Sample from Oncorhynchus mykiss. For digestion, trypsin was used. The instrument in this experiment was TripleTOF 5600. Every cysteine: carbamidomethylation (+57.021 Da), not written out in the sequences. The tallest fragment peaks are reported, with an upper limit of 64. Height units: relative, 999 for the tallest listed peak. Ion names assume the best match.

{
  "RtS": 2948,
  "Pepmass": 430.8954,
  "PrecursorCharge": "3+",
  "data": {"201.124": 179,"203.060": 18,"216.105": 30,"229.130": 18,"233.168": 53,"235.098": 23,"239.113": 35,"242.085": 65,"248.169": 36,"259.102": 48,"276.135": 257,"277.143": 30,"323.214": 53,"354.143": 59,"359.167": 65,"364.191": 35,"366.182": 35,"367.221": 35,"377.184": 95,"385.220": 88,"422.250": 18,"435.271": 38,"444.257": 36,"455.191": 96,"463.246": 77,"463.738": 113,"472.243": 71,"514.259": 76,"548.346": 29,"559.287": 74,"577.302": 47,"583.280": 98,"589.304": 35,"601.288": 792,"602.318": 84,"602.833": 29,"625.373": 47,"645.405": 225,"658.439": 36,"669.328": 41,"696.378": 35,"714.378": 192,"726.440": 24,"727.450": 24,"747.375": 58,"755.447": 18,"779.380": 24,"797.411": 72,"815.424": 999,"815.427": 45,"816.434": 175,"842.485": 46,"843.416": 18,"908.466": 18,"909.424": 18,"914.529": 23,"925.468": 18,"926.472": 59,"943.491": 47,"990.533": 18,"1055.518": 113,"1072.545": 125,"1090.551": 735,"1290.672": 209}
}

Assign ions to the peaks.
201.12 b(2)
239.11 HT internal
276.14 FQ internal
354.14 SEH internal
364.19 y(9)^3+
377.18 FQT internal
385.22 y(3)
455.19 SEHT internal
463.25 y(8)-H2O^2+
463.74 y(8)-NH3^2+
472.24 y(8)^2+
514.26 y(4)
559.29 b(5)-H2O
577.30 b(5)
583.28 y(5)-H2O
601.29 y(5)
602.32 y(10)^2+
696.38 y(6)-H2O
714.38 y(6)
797.41 y(7)-H2O
815.43 y(7)
925.47 y(8)-H2O
926.47 y(8)-NH3
943.49 y(8)
1072.55 y(9)-H2O
1090.55 y(9)
1290.67 p

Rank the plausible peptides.
SLFQTISEHTK
Confidence: secure, 99%